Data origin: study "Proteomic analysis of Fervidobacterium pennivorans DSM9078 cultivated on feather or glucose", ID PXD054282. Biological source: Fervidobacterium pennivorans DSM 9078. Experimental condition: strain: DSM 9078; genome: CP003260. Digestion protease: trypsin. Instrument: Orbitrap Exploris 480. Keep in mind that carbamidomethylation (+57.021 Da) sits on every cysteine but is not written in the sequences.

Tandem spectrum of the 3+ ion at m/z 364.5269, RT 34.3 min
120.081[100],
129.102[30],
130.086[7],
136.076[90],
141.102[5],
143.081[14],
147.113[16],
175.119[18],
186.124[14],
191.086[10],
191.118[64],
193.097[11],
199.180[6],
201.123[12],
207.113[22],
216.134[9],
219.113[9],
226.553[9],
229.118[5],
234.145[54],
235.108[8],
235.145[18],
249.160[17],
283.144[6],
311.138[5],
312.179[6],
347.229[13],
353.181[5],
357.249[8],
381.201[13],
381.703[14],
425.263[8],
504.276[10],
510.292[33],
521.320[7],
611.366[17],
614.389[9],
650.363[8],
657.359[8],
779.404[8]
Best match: YVSMSVIHR
Estimated confidence: likely
Measured neutral mass: 1090.559 Da
Ion assignments:
- y1, 175.119
- y2, 312.179
- y3, 425.263
- y5, 611.366
- a2, 235.145
- Imm-Y, 136.076